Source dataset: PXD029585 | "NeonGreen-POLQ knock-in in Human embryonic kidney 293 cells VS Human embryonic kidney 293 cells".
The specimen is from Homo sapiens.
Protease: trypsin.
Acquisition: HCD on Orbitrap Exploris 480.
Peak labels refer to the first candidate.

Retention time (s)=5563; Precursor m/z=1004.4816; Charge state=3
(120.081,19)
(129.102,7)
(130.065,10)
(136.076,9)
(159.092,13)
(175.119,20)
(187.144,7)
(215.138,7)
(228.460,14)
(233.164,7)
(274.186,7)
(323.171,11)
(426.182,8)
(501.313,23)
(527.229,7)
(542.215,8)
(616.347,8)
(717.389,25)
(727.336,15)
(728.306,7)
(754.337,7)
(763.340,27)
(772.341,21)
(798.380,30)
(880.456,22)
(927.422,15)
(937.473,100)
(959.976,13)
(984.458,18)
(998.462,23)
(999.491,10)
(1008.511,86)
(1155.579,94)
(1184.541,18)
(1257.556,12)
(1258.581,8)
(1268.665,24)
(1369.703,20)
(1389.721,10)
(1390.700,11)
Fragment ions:
- 175.12: y1 +R
- 274.19: y2 +V
- 501.31: y4 +NL
- 616.35: y5 +D
- 717.39: y6 +T
- 880.46: y7 +Y
- 937.47: y8 +G
- 1008.51: y9 +A
- 1155.58: y10 +F
- 1268.67: y11 +L
- 1369.70: y12 +T
- 927.42: b9
- 998.46: b10 +A
- 1184.54: b11 +W
- 187.14: internal-TL-CO
- 215.14: internal-TL
- 323.17: internal-PPQ
- 426.18: internal-PPQC
- 527.23: internal-PPQCT
- 120.08: imm F
- 136.08: imm Y
- 159.09: imm W
Putative peptide: AEPPQCTSLAWSADGQTLFAGYTDNLVR
Est. probability: 0.99
PTMs: none; Theoretical neutral mass: 3010.4131 Da; Precursor mass error: +3.3 ppm; Intensity explained: 71%; Bonds covered: 14 of 27; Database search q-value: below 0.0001; Stretches of unproven order: A1-L9, S12-Q16, N25-L26